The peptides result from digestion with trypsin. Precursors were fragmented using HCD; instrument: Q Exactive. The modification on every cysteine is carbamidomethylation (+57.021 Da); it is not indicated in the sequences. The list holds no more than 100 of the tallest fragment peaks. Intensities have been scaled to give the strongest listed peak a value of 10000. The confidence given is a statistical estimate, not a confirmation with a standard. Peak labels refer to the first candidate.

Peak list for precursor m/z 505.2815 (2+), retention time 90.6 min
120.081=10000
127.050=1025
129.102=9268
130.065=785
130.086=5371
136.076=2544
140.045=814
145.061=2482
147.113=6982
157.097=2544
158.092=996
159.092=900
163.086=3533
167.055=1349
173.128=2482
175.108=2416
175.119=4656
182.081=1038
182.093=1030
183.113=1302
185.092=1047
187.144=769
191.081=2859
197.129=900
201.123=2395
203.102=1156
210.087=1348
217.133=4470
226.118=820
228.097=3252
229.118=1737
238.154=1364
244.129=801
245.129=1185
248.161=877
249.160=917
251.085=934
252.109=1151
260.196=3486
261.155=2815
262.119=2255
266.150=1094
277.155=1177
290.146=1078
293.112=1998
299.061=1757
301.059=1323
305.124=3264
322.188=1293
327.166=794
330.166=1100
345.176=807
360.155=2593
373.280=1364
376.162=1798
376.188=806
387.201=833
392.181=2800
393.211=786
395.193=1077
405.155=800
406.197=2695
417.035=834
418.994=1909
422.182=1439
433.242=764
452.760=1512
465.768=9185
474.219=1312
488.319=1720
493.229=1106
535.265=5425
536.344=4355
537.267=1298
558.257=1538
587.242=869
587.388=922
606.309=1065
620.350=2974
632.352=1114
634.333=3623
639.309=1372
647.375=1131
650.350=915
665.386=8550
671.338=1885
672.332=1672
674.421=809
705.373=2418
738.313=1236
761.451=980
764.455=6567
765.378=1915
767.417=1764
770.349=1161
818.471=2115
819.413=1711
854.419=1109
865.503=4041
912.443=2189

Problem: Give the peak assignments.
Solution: 129.102 (y1-18), 665.386 (y5), 147.113 (y1), 764.455 (y6), 130.086 (y1-17), 536.344 (y4), 865.503 (y7), 260.196 (y2), 228.097 (b2-18), 392.181 (VEY internal), 406.197 (EYL internal), 136.076 (imm Y), 145.061 (b1), 373.280 (y3), 474.219 (b4), 647.375 (y5-18), 493.229 (TVEY internal), 330.166 (TVE internal), 345.176 (b3), 327.166 (b3-18)

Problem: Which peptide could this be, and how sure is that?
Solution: (carb)-TTVEYLIK (confidence 90%)

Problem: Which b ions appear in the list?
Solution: b1, b3 and b4.

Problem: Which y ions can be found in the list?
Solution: y1, y2, y3, y4, y5, y6 and y7.

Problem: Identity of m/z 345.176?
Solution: The peak at m/z 345.176 is b3: the first 3 residues (TTV), charge 1+.